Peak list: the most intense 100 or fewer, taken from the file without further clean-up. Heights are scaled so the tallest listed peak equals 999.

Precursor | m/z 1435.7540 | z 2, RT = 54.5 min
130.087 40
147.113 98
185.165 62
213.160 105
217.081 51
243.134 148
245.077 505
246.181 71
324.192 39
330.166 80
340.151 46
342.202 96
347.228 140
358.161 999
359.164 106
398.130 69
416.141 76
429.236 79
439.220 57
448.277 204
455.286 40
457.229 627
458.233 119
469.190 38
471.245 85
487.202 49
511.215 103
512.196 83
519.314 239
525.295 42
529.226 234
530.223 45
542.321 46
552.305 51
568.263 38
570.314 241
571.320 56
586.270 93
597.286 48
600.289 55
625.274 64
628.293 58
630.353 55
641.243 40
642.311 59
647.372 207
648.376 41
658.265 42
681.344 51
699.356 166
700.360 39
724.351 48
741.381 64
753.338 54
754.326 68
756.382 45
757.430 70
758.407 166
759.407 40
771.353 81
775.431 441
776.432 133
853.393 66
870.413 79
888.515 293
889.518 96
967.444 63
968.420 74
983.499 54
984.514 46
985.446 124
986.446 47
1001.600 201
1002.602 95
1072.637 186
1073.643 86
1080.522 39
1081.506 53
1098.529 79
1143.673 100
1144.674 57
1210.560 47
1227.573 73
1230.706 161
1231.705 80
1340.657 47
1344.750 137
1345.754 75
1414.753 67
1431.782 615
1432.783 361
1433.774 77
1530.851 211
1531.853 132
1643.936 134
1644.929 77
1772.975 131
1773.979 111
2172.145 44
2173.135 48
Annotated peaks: 147.113 is y1 +K, 246.181 is y2 +V, 347.228 is y3 +T, 448.277 is y4 +T, 519.314 is y5 +A, 647.372 is y6 +Q, 775.431 is y7 +Q, 888.515 is y8 +I, 1001.600 is y9 +L, 1072.637 is y10 +A, 1143.673 is y11 +A, 1230.706 is y12 +S, 1344.750 is y13 +N, 1431.782 is y14 +S, 1530.851 is y15 +V, 1643.936 is y16 +L, 1772.975 is y17 +E, 2172.145 is y21, 245.077 is b2 +DE, 358.161 is b3 +L, 457.229 is b4 +V, 570.314 is b5 +L, 699.356 is b6 +E, 756.382 is b7 +G, 870.413 is b8 +N, 985.446 is b9 +D, 1098.529 is b10 +I, 1227.573 is b11 +E, 1340.657 is b12 +L, 130.087 is y1-17, 758.407 is y7-17, 1414.753 is y14-17, 340.151 is b3-18, 439.220 is b4-18, 552.305 is b5-18, 681.344 is b6-18, 853.393 is b8-17, 967.444 is b9-18, 968.420 is b9-17, 1080.522 is b10-18, 1081.506 is b10-17, 217.081 is a2, 330.166 is a3, 429.236 is a4, 542.321 is a5, 185.165 is LV-28 internal, 213.160 is LV internal, 243.134 is EL internal, 324.192 is ELV-18 internal, 342.202 is ELV internal, 416.141 is EGND internal, 455.286 is ELVL internal, 471.245 is DIEL internal, 359.164 is b3 13C, 458.233 is b4 13C, 571.320 is b5 13C, 648.376 is y6 13C, 700.360 is b6 13C, 759.407 is y7-17 13C, 776.432 is y7 13C, 889.518 is y8 13C, 986.446 is b9 13C, 1002.602 is y9 13C, 1073.643 is y10 13C, 1144.674 is y11 13C, 1231.705 is y12 13C, 1345.754 is y13 13C, 1432.783 is y14 13C, 1531.853 is y15 13C, 1644.929 is y16 13C, 1773.979 is y17 13C, 2173.135 is y21 13C
Best hit: DELVLEGNDIELVSNSAALIQQATTVK, probability 0.99
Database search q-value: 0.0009; Measured neutral mass: 2869.493 Da

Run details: The digesting enzyme was trypsin. The data come from Q Exactive HF.